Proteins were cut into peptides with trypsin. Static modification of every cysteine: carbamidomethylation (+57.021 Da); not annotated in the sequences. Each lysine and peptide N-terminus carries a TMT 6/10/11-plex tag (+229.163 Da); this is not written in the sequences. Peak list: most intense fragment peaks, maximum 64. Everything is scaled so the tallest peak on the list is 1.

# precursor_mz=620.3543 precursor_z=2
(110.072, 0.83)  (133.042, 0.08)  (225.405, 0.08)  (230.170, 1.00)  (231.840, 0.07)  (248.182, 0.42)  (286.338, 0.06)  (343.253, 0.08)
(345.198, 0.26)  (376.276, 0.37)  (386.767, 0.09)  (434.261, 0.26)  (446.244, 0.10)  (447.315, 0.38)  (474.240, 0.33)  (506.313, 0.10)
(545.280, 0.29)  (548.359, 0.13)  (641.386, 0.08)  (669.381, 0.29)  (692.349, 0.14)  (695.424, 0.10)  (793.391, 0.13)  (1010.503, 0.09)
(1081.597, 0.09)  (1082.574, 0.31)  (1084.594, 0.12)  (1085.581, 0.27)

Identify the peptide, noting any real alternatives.
  DEAFTAK	0.99

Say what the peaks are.
y1 376.276
y2 447.315
y3 548.359
y4 695.424
b1 345.198
b2 474.240
b3 545.280
b4 692.349
b5 793.391
a2 446.244
intact tag 230.170

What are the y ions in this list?
y1, y2, y3 and y4.

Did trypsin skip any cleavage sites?
No missed sites.

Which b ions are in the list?
b1, b2, b3, b4 and b5.

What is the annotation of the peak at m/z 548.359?
Peak at m/z 548.359, assigned y3: the last 3 residues (TAK), charge 1+.